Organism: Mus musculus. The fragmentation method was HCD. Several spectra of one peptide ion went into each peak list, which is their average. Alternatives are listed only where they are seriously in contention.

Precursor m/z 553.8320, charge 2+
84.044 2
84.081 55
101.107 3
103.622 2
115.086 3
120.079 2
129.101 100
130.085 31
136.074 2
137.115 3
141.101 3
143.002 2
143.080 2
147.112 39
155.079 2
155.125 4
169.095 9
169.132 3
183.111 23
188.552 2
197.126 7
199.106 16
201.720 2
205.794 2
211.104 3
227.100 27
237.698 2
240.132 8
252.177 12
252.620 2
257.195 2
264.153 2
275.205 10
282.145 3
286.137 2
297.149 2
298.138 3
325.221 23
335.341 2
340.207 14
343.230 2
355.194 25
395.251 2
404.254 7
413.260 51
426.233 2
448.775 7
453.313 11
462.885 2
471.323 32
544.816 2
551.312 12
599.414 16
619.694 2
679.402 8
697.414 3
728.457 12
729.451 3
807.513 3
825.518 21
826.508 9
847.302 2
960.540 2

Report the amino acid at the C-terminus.
Lysine, written K.

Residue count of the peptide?
The peptide has 10 residues.

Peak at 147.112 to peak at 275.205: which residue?
The residue mass of lysine (K) is 128.095, which matches the gap of 128.093.

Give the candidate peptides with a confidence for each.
{"Q[Gln->pyro-Glu]AVPEKPVKK": "98%"}

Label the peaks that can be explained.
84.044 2 a1
84.081 55 imm(K-17)
101.107 3 imm(K)
103.622 2 ?
115.086 3 ?
120.079 2 ?
129.101 100 y1-18
130.085 31 y1-17
136.074 2 ?
137.115 3 ?
141.101 3 ?
143.002 2 ?
143.080 2 ?
147.112 39 y1
155.079 2 a2
155.125 4 ?
169.095 9 ?
169.132 3 ?
183.111 23 ?
188.552 2 ?
197.126 7 ?
199.106 16 ?
201.720 2 ?
205.794 2 ?
211.104 3 ?
227.100 27 ?
237.698 2 ?
240.132 8 ?
252.177 12 ?
252.620 2 ?
257.195 2 y2-18
264.153 2 ?
275.205 10 y2
282.145 3 b3
286.137 2 ?
297.149 2 ?
298.138 3 ?
325.221 23 int(KPV)
335.341 2 ?
340.207 14 ?
343.230 2 ?
355.194 25 int(PEK)
395.251 2 ?
404.254 7 y7-18^2
413.260 51 y7^2
426.233 2 ?
448.775 7 ?
453.313 11 y4-18
462.885 2 ?
471.323 32 y4
544.816 2 parent-18^2
551.312 12 int(PEKPV)
599.414 16 y5
619.694 2 ?
679.402 8 int(PEKPVK)
697.414 3 ?
728.457 12 y6
729.451 3 y6 13C
807.513 3 y7-18
825.518 21 y7
826.508 9 y7 13C
847.302 2 ?
960.540 2 b9

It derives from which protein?
Activated RNA polymerase II transcriptional coactivator p15 (Sub1, P11031), residues 30 to 39.

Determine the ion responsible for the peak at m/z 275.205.
The peak at m/z 275.205 is the ion y2, which here means the last 2 residues (KK), charge 1+.

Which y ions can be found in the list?
y1, y2, y4, y5, y6 and y7.